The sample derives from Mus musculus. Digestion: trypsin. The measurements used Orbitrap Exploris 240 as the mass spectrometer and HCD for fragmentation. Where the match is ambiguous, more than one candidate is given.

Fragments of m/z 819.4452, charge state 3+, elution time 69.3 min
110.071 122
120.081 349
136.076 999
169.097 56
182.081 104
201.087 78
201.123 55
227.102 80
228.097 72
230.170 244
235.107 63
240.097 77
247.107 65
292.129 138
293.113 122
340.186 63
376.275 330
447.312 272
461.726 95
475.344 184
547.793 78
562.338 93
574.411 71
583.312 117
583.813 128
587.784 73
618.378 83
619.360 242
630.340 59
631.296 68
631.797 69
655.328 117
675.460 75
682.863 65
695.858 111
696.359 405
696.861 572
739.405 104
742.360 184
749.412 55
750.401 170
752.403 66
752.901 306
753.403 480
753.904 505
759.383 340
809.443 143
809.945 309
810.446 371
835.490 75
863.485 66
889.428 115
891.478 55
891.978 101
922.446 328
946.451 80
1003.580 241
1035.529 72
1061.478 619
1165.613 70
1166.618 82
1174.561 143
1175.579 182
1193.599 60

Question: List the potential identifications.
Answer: [TMT6plex]-QSNAEYLASLFPAC[Carbamidomethyl]TVVK[TMT6plex] [confident, 99%]

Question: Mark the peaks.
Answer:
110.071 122 none
120.081 349 imm(F)
136.076 999 imm(Y)
169.097 56 none
182.081 104 none
201.087 78 none
201.123 55 none
227.102 80 none
228.097 72 none
230.170 244 cleaved tag
235.107 63 none
240.097 77 none
247.107 65 none
292.129 138 none
293.113 122 none
340.186 63 none
376.275 330 y1
447.312 272 none
461.726 95 none
475.344 184 y2
547.793 78 none
562.338 93 none
574.411 71 y3
583.312 117 none
583.813 128 none
587.784 73 none
618.378 83 none
619.360 242 none
630.340 59 b4
631.296 68 none
631.797 69 none
655.328 117 none
675.460 75 y4
682.863 65 none
695.858 111 none
696.359 405 none
696.861 572 none
739.405 104 none
742.360 184 b5-17
749.412 55 none
750.401 170 none
752.403 66 none
752.901 306 none
753.403 480 none
753.904 505 none
759.383 340 b5
809.443 143 none
809.945 309 none
810.446 371 none
835.490 75 y5
863.485 66 none
889.428 115 none
891.478 55 none
891.978 101 none
922.446 328 b6
946.451 80 none
1003.580 241 y7
1035.529 72 b7
1061.478 619 none
1165.613 70 none
1166.618 82 none
1174.561 143 none
1175.579 182 b9-18
1193.599 60 b9
Likely co-fragmented peptide: [TMT6plex]-YFDSFGDLSSASAIM[Oxidation]GNAK[TMT6plex]/3 at m/z 819.08, with 447.312 is y2, 618.378 is y4, 655.328 is b3, 889.428 is b5, 946.451 is b6, 1061.478 is b7, 1174.561 is b8